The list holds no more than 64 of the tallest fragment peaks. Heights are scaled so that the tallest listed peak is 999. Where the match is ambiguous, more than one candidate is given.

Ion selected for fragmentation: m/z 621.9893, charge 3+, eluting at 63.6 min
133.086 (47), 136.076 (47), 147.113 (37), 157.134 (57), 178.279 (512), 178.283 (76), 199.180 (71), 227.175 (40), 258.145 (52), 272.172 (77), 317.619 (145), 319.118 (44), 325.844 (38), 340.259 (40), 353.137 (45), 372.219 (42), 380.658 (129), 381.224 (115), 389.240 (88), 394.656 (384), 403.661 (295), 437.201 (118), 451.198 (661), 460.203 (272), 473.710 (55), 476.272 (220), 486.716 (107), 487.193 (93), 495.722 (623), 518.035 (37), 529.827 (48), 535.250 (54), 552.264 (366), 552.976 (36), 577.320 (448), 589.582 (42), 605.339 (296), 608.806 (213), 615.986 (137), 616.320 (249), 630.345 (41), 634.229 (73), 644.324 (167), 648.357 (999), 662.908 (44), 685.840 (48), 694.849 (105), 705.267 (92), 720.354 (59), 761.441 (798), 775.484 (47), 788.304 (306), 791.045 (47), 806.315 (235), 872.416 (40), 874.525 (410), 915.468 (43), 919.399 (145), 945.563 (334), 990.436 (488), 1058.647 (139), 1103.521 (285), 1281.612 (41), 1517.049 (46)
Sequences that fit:
- HADYM(ox)ATLALIATSIEK, 0.99
Calculated monoisotopic mass: 1862.9448 Da
Backbone bonds with an ion: 12 of 16
Protein match: Adenylosuccinate lyase (purB, P12047)
Position in protein: 219-235
Observed mass: 1862.946 Da
Residues the ladder does not order: H1-Y4, I15-E16
Peak labels:
147.113	y1
389.240	y3
476.272	y4
577.320	y5
648.357	y6
761.441	y7
381.224	y7^2+
874.525	y8
945.563	y9
1058.647	y10
529.827	y10^2+
487.193	b4
634.229	b5
317.619	b5^2+
705.267	b6
353.137	b6^2+
806.315	b7
403.661	b7^2+
919.399	b8
460.203	b8^2+
990.436	b9
495.722	b9^2+
1103.521	b10
552.264	b10^2+
608.806	b11^2+
644.324	b12^2+
694.849	b13^2+
258.145	y2-H2O
630.345	y6-H2O
788.304	b7-H2O
394.656	b7-H2O^2+
451.198	b8-H2O^2+
486.716	b9-H2O^2+
685.840	b13-H2O^2+
615.986	p-H2O^3+
616.320	p-NH3^3+
199.180	internal-LI-CO
227.175	internal-LI
136.076	Y immonium

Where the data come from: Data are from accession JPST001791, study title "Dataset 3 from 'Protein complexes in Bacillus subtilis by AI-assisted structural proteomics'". Source organism: Bacillus subtilis subsp. subtilis str. 168. Conditions of this sample: strain: 168; material: cells, soluble proteome; treatment: in-cell crosslinking with DSSO; extract: crosslinked peptides enriched by cation exchange and size exclusion chromatography. Enzyme: trypsin. Note that the instrument was Orbitrap Fusion Lumos.